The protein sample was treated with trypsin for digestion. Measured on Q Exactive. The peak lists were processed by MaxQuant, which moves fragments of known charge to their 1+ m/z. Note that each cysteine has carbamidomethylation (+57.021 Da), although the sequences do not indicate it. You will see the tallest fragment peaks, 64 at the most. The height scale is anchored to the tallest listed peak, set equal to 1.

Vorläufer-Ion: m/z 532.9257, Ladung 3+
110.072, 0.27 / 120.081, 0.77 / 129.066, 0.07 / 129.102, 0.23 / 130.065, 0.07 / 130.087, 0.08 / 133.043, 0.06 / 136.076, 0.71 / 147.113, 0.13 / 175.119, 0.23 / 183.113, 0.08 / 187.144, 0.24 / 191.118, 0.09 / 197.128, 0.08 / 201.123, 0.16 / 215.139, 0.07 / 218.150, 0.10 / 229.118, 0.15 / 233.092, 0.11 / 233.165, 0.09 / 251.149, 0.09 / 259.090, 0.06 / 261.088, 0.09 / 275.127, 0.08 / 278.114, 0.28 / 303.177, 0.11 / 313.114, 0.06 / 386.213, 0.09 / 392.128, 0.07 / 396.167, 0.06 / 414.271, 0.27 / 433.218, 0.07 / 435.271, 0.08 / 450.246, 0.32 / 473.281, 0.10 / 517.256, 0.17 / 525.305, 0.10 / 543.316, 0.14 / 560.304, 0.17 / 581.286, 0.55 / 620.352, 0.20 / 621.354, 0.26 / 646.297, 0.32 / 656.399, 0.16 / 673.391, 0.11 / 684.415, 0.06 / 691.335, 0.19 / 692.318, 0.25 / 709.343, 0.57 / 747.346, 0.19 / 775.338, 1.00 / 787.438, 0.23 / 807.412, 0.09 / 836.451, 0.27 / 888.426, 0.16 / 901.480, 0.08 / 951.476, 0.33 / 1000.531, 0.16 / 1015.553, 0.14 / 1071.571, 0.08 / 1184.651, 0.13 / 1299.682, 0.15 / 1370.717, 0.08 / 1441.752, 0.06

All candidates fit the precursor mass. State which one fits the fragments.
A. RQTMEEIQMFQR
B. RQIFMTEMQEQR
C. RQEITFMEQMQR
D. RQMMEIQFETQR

Option A.

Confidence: confident
Interpreted peaks: 175.119 -> y1, 303.177 -> y2, 450.246 -> y3, 581.286 -> y4, 709.343 -> y5, 951.476 -> y7, 386.213 -> b3, 517.256 -> b4, 646.297 -> b5, 775.338 -> b6, 888.426 -> b7, 433.218 -> y3-NH3, 692.318 -> y5-NH3, 747.346 -> a6, 259.090 -> int(EE), 120.081 -> F immonium